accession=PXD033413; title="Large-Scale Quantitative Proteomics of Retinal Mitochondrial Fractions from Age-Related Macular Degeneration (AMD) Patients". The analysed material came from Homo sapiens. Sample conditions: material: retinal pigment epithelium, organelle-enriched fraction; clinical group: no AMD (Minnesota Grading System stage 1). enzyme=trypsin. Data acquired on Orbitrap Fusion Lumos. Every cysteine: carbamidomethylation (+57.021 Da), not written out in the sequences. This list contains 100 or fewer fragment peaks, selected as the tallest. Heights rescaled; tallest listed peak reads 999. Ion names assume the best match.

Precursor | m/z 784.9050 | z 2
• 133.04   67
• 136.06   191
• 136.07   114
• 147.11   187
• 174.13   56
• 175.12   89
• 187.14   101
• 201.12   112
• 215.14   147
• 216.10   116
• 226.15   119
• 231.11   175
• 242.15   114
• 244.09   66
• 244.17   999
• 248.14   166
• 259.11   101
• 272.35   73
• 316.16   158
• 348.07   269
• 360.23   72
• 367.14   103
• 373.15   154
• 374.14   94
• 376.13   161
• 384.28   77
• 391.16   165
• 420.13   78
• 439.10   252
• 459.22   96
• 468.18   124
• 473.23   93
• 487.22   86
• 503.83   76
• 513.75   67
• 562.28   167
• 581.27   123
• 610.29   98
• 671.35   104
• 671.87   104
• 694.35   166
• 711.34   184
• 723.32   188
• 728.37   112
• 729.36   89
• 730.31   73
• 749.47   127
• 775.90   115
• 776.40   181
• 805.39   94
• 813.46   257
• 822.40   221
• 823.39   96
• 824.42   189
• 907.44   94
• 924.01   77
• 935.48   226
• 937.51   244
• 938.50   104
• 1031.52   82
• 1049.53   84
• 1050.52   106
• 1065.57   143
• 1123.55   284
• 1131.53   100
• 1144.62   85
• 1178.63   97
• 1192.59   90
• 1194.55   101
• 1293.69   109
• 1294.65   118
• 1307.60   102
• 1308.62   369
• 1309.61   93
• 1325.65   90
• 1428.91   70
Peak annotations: 147.11 -> y1; 226.15 -> y2-H2O; 244.17 -> y2; 248.14 -> a2; 259.11 -> b2-NH3; 367.14 -> HND internal; 373.15 -> b3-H2O; 391.16 -> b3; 468.18 -> THND internal; 473.23 -> y4; 487.22 -> b4-NH3; 610.29 -> y5; 711.34 -> y6; 775.90 -> precursor-H2O^2; 776.40 -> precursor-NH3^2; 824.42 -> y7; 937.51 -> y8; 1065.57 -> y9; 1293.69 -> y11; 1308.62 -> b11-NH3; 1325.65 -> b11
Proposed sequence: QFDIQLLTHNDPK
Confidence: confident
Formula: C70H109N19O22
Precursor error: -2.6 ppm
Bond coverage: 10 of 12
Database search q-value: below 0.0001
Protein: Glutamate--cysteine ligase regulatory subunit (GCLM, P48507)
Precursor neutral mass: 1567.795 Da
Order not fixed by the main ion series: Q1-F2, N10-D11